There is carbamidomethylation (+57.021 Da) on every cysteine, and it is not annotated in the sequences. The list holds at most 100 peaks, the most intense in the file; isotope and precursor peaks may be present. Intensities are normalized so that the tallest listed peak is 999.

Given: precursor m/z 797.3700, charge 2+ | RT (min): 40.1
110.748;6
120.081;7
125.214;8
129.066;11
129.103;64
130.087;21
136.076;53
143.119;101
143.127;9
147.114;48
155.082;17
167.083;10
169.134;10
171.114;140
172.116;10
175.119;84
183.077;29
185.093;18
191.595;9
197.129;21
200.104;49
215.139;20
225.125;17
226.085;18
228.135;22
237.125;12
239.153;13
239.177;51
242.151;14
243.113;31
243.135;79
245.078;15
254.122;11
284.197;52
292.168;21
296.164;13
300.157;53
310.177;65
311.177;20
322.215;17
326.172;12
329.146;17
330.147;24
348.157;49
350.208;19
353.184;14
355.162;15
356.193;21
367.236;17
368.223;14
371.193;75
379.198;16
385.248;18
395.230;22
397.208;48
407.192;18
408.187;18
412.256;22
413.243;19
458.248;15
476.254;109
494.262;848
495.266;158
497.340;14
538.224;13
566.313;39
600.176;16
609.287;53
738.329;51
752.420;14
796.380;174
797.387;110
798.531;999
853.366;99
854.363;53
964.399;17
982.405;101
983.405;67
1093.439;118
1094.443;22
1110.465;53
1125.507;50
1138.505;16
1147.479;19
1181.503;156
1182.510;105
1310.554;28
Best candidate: LGLEAQEDEDPSYK [0.99]
Modifications: none
Calculated mass: 1592.7206 Da
Precursor mass error: +3.0 ppm
Intensity explained: 61%
Neutral mass: 1592.725 Da
Order not fixed by the main ion series: L1-G2
Ion assignments: 129.103 = y1-H2O; 130.087 = y1-NH3; 136.076 = imm Y; 143.119 = a2; 147.114 = y1; 167.083 = internal-PS-H2O; 171.114 = b2; 172.116 = b2 13C; 185.093 = internal-PS; 200.104 = internal-AQ; 215.139 = internal-LE-CO; 225.125 = internal-LE-H2O; 243.135 = internal-LE; 245.078 = internal-ED; 284.197 = b3; 292.168 = y2-H2O; 300.157 = internal-GLE; 310.177 = y2; 311.177 = y2 13C; 329.146 = internal-EAQ; 330.147 = internal-PSY-H2O; 348.157 = internal-PSY; 371.193 = internal-GLEA; 379.198 = y3-H2O; 385.248 = a4; 395.230 = b4-H2O; 397.208 = y3; 413.243 = b4; 476.254 = y4-H2O; 494.262 = y4; 495.266 = y4 13C; 609.287 = y5; 738.329 = y6; 853.366 = y7; 854.363 = y7 13C; 964.399 = y8-H2O; 982.405 = y8; 983.405 = y8 13C; 1093.439 = y9-NH3; 1094.443 = y9-NH3 13C; 1110.465 = y9; 1181.503 = y10; 1182.510 = y10 13C; 1310.554 = y11

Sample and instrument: The sample was sourced from Homo sapiens. The fragments were produced by HCD.